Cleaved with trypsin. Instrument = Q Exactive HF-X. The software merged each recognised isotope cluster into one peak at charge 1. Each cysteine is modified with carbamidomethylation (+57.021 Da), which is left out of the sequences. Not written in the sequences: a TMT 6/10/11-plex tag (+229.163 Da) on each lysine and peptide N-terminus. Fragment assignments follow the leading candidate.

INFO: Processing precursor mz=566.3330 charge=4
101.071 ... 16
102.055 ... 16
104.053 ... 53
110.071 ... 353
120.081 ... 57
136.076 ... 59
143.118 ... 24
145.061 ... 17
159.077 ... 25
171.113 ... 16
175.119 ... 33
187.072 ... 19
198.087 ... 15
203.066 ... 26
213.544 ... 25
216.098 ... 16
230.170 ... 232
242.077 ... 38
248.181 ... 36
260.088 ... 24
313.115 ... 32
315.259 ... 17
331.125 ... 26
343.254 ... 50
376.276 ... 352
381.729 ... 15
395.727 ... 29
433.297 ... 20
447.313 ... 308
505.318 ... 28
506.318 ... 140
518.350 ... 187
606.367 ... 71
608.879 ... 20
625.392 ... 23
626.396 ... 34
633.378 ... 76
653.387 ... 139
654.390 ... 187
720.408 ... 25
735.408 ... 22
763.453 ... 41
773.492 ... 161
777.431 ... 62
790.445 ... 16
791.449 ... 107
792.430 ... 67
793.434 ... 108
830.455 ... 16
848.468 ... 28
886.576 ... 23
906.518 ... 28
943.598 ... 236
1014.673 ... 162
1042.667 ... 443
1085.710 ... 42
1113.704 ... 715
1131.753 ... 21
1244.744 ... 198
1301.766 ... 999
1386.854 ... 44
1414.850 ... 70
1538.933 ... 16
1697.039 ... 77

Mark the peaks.
376.276 → y1
447.313 → y2
518.350 → y3
633.378 → y4
720.408 → y5
777.431 → y6
848.468 → y7
773.492 → b3
886.576 → b4
943.598 → b5
1042.667 → b6
1113.704 → b7
1244.744 → b8
1301.766 → b9
1414.850 → b10
830.455 → y7-H2O
1014.673 → a6
1085.710 → a7
1386.854 → a10
143.118 → IG-CO internal
145.061 → GS internal
159.077 → AD-CO internal
171.113 → IG internal
187.072 → AD internal
198.087 → AGS-H2O internal
203.066 → SD internal
216.098 → AGS internal
242.077 → GSD-H2O internal
260.088 → GSD internal
331.125 → AGSD internal
104.053 → immonium M
230.170 → whole tag

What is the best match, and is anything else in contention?
1. KADIGVAMGIAGSDAAK (confidence 0.99)

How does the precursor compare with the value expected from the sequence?
+0.3 ppm, based on a calculated m/z of 566.3328.

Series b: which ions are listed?
b3, b4, b5, b6, b7, b8, b9 and b10.

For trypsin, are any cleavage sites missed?
1 found, after K1.